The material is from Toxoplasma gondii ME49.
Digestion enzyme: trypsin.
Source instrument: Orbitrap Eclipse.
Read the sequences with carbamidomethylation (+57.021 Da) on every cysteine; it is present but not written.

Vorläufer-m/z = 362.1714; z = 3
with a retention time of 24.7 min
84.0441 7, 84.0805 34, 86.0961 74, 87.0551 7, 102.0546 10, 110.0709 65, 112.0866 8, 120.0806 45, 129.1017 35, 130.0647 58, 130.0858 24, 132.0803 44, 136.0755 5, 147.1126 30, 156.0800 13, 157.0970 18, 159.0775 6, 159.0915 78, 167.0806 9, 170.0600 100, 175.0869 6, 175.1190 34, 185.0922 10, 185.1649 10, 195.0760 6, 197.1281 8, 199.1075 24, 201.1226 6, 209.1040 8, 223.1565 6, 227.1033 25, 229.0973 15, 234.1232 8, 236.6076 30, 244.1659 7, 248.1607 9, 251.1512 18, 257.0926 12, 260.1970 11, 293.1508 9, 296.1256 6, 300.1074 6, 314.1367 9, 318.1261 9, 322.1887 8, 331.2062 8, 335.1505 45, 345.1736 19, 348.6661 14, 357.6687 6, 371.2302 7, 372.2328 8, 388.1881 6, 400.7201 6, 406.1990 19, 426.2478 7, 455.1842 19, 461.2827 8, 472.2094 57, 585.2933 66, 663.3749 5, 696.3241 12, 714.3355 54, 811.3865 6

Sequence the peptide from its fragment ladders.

Precursor m/z 362.1714, charge 3+, neutral mass 1083.492 Da.

The y series is read from the C-terminus and starts from water plus a proton (19.018):
y1 175.1190: +156.1012 = R
y2 335.1505: +160.0315 = C(+57.02)
y3 472.2094: +137.0589 = H
y4 585.2933: +113.0839 = L/I
y5 714.3355: +129.0422 = E
y6 811.3865: +97.0510 = P
Spacing between the final y ion and MH+: 273.11 = perhaps C(+57.02) + L/I, or S + W (order unknown)

Result: [273.11]PELHCR, incomplete where a mass is shown. L is written for L/I.

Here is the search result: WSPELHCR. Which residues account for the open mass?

WS accounts for the 273.11 gap (calc. 273.111).
The peptide's calculated mass is 1083.492 Da.

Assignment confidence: firm
Explained peaks: 175.1190 [y1] | 335.1505 [y2] | 472.2094 [y3] | 236.6076 [y3++] | 585.2933 [y4] | 293.1508 [y4++] | 714.3355 [y5] | 357.6687 [y5++] | 811.3865 [y6] | 406.1990 [y6++] | 318.1261 [y2-NH3] | 455.1842 [y3-NH3] | 696.3241 [y5-H2O] | 348.6661 [y5-H2O++] | 157.0970 [internal-SP-CO] | 167.0806 [internal-SP-H2O] | 185.0922 [internal-SP] | 199.1075 [internal-PE-CO] | 223.1565 [internal-LH-CO] | 227.1033 [internal-PE] | 251.1512 [internal-LH] | 296.1256 [internal-SPE-H2O] | 314.1367 [internal-SPE] | 84.0441 [imm. E-H2O] | 86.0961 [imm. L/I] | 102.0546 [imm. E] | 110.0709 [imm. H] | 112.0866 [imm. R-NH3] | 159.0915 [imm. W]